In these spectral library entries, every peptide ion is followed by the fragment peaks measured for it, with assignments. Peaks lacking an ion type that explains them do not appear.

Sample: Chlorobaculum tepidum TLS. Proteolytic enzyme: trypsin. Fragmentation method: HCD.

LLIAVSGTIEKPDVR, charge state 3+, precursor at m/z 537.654
185.128 30 internal-IA
187.108 14 internal-VS
199.180 70 a2
227.175 50 b2
274.187 100 y2
284.197 6 internal-IAV
389.218 12 y3
486.267 18 y4
507.780 7 y9²⁺
551.299 24 y10²⁺
600.833 19 y11²⁺
614.364 19 y5
636.352 28 y12²⁺
692.893 23 y13²⁺
743.404 27 y6
856.489 16 y7
957.530 7 y8
1014.554 15 y9
1101.591 38 y10
1200.660 11 y11
Probability correct: 99%

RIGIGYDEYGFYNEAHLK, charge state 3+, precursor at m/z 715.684
260.197 14 y2
315.129 13 internal-NEA
322.186 13 b6-NH3²⁺
397.256 29 y3
468.290 24 y4
497.319 18 b5
597.336 13 y5
660.382 16 b6
711.378 49 y6
775.408 88 b7
874.442 42 y7
876.457 31 a8
904.451 100 b8
1078.529 32 y9
1124.535 46 b10
1125.536 50 b10 iso1
1243.609 23 a11
1271.612 13 b11
Probability correct: 99%

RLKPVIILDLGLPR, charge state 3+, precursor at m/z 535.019
197.128 11 internal-PV
199.180 17 internal-II-CO
201.123 5 internal-LD-CO
227.175 7 internal-II
229.118 5 internal-LD
255.145 27 y2-NH3
272.172 16 y2
286.139 7 internal-DLG
297.708 11 b5²⁺
342.203 8 internal-ILD
354.250 30 b6²⁺
385.255 7 y3
398.288 13 b3
410.791 18 b7²⁺
442.277 57 y4
524.846 12 b9²⁺
555.362 79 y5
566.415 17 a5
594.410 30 b5
670.389 100 y6
679.498 21 a6
707.492 43 b6
783.473 82 y7
792.584 12 a7
820.575 21 b7
896.557 48 y8
1009.641 11 y9
1048.689 14 b9
Probability correct: 99%

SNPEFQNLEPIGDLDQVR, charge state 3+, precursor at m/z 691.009
183.149 26 internal-PI-CO
185.055 6 b2-NH3
199.108 5 internal-PE-CO
200.139 6 internal-NL-CO
202.082 15 b2
211.144 7 internal-PI
227.103 18 internal-PE
228.133 5 internal-NL
229.118 4 internal-DL
276.133 4 internal-FQ
374.171 6 internal-PEF
383.193 7 internal-PIGD
390.176 6 internal-FQN
402.246 18 y3
502.229 11 internal-PEFQ
506.775 14 y9²⁺
517.273 9 y4
616.272 13 internal-PEFQN
630.357 27 y5
729.354 6 internal-PEFQNL
745.384 10 y6
802.405 80 y7
817.347 9 b7
915.489 22 y8
930.432 6 b8
1012.541 100 y9
1141.583 11 y10
Probability correct: 99%

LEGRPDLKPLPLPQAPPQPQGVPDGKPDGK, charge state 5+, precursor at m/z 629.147
183.149 26 internal-PL-CO
186.124 10 y2-H2O
187.107 12 y2-NH3
197.128 14 internal-VP
198.123 17 internal-PQ-CO
204.134 33 y2
211.144 15 internal-PL
213.087 15 internal-PD
215.139 13 a2
226.118 89 internal-PQ
283.140 28 internal-PQG
297.156 18 internal-PQA
323.172 45 internal-PPQ
382.208 20 b7-H2O²⁺
398.203 41 y4-H2O
407.209 35 y8²⁺
416.214 60 y4
456.257 15 b4
476.287 14 b13³⁺
560.330 31 b10²⁺
597.809 28 y12²⁺
601.331 34 y6
605.305 19 internal-PPQPQG
610.285 11 internal-PDGKPD
665.399 39 b12²⁺
665.899 48 b12²⁺ iso1
668.336 26 b6
716.357 14 y7
758.892 37 y15²⁺
777.954 29 b14²⁺
781.420 14 b7
794.411 16 y16²⁺
795.402 13 y8-H2O
813.409 100 y8
813.475 31 b15²⁺
813.975 46 b15²⁺ iso1
909.510 15 b8
969.497 16 y10
1119.656 20 b10
1194.613 30 y12
Probability correct: 99%

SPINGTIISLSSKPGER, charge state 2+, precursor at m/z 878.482
185.092 29 b2
280.165 16 b3-H2O
298.177 16 b3
325.189 7 internal-PIN
458.236 55 y4
552.277 18 b6-H2O
570.287 10 b6
586.330 9 y5
665.363 11 b7-H2O
673.365 14 y6
760.396 39 y7
873.480 25 y8
960.510 100 y9
1073.595 96 y10
1186.679 55 y11
1287.725 21 y12
1344.749 48 y13
1440.780 13 y14-H2O
1458.790 54 y14
1571.883 13 y15
Probability correct: 99%